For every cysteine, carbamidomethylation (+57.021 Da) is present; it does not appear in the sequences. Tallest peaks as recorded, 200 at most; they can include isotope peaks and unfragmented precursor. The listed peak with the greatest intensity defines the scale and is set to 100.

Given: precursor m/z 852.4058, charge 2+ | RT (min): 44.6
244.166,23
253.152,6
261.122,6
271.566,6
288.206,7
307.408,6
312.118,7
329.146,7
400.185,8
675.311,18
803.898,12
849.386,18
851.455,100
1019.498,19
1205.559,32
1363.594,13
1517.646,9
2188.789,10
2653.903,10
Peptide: AQEAVDAGITCLGENR (fairly high, 90%)
Modifications: only the fixed ones
Elemental formula: C68H114N22O27S
Bond coverage: 5 of 15
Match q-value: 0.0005
Stretches of unproven order: A1-E3, D6-A7, G8-I9, T10-R16
Fragment assignments:
849.386 y7
1019.498 y9
1205.559 y11
329.146 b3
400.185 b4
312.118 b3-NH3

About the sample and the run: Conditions of this sample: organism: Bacillus sp. Digest: trypsin.